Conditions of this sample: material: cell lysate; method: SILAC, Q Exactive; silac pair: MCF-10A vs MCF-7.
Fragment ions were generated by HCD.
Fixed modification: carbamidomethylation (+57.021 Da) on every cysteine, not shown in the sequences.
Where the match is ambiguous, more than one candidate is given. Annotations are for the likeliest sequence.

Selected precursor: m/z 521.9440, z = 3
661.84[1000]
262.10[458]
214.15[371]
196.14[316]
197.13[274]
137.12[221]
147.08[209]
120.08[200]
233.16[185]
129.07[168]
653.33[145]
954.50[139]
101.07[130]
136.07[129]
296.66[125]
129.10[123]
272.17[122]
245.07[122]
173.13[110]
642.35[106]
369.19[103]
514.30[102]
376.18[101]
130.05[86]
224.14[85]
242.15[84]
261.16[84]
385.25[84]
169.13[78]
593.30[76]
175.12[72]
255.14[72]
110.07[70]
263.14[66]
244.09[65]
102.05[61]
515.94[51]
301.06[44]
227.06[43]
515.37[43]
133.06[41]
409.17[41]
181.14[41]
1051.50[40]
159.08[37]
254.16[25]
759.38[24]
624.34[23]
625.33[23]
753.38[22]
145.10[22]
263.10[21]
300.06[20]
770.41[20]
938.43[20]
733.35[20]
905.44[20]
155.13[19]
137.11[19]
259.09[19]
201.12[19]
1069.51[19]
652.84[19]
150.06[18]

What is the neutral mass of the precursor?
1562.810 Da, which is the difference m/z − 1.00728 multiplied by 3.

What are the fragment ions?
y11²⁺ (661.84), a2 (214.15), y11-NH3²⁺ (653.33), y8 (954.50), a1 (101.07), b5-H2O²⁺ (296.66), y2 (272.17), y5 (642.35), internal-PRD (369.19), y4 (514.30), b2-H2O (224.14), b2 (242.15), y3 (385.25), b5-NH3 (593.30), y1 (175.12), y2-NH3 (255.14), immonium E (102.05), precursor-H2O³⁺ (515.94), y9-H2O (1051.50), y2-H2O (254.16), y5-H2O (624.34), y5-NH3 (625.33), y6-NH3 (753.38), y6 (770.41), b8-NH3 (905.44), y9 (1069.51), y11-H2O²⁺ (652.84)

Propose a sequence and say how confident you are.
QIPRDPSQQELPR
Est. probability: 0.99

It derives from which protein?
Fatty acid synthase (FASN, P49327), residues 1168 to 1180.